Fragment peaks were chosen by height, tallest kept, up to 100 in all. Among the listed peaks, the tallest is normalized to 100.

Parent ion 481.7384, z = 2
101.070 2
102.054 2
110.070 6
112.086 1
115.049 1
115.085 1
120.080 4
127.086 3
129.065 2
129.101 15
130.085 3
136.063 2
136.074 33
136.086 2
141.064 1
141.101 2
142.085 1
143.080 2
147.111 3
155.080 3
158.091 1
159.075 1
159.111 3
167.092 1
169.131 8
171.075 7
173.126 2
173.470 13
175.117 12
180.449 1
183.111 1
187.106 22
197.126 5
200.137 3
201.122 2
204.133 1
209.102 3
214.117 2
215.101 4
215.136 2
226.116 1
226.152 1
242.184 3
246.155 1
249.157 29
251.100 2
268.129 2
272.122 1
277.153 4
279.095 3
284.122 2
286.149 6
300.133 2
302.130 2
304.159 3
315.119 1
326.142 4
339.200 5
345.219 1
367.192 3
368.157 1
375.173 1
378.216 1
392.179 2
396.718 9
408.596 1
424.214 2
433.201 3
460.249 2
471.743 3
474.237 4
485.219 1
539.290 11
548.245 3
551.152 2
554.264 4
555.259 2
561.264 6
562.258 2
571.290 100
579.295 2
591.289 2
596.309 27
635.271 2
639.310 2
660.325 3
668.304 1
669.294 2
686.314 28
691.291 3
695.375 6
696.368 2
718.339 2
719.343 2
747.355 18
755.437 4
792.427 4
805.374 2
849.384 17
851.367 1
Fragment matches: 175.117 y1, 246.155 y2, 474.237 y4, 571.290 y5, 286.149 y5++, 686.314 y6, 849.384 y7, 277.153 b2, 392.179 b3, 158.091 y1-NH3, 554.264 y5-NH3, 668.304 y6-H2O, 669.294 y6-NH3, 249.157 a2, 251.100 int YD-CO, 279.095 int YD, 326.142 int PNN, 112.086 immonium R-NH3, 136.074 immonium Y
Peptide call: IYDPNNAR [0.99]
PTMs: none | Error: +0.5 ppm | Intensity explained: 46% | Bond coverage: 6 of 7 | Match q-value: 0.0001 | Observed mass: 961.462 Da

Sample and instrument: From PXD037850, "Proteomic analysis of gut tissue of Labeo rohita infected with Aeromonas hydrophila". Source species: Labeo rohita. Conditions of this sample: material: intestine tissue; treatment: vehicle (PBS injection); time: 48 hours post infection. Digestion: trypsin. Instrument: Orbitrap Fusion; fragmentation: HCD.